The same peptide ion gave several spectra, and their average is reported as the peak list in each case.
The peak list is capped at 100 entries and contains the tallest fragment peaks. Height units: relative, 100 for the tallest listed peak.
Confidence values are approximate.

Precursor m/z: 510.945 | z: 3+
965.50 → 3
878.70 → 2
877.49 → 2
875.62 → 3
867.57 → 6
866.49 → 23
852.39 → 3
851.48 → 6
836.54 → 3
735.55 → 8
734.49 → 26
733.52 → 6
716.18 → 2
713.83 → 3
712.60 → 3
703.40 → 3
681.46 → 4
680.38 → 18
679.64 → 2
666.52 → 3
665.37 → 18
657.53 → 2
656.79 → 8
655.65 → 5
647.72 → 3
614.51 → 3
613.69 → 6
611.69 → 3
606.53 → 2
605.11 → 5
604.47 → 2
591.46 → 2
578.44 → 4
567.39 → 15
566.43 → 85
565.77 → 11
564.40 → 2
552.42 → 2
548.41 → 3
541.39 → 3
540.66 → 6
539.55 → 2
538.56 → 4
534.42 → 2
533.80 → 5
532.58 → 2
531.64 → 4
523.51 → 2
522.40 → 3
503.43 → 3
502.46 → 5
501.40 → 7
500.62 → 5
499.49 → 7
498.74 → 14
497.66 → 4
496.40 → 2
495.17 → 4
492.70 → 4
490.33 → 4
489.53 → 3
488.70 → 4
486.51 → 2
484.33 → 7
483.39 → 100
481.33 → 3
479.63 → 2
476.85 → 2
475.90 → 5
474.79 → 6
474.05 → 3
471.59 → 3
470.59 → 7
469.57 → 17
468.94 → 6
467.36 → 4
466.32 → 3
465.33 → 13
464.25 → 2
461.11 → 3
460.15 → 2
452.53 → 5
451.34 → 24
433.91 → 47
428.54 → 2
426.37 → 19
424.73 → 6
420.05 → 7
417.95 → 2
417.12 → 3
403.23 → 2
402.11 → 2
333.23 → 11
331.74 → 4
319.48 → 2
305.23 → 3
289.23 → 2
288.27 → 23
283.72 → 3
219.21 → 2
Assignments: 333.23: y3²⁺, 426.37: y4²⁺, 433.91: b4²⁺, 451.34: y1, 452.53: y1 M+1, 465.33: b1, 466.32: b1 M+1, 483.39: b5²⁺, 548.41: y2-H2O, 552.42: b2, 566.43: y2, 567.39: y2 M+1, 665.37: y3, 666.52: y3 M+1, 680.38: b3, 681.46: b3 M+1, 851.48: y4, 852.39: y4 M+1, 866.49: b4, 867.57: b4 M+1, 965.50: b5
Interpretation: (+304.21)-C(+57.02)SQWVDK(+304.21)
Chance of being right: 99%
Chemical formula: C53[13C]14H107N17[15N]2O19S
Species: Arabidopsis thaliana
Residues the ladder does not order: none

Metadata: Derived from Arabidopsis thaliana. The spectra were recorded with CID fragmentation. Fragment masses are of low resolution, good to about 0.5 m/z.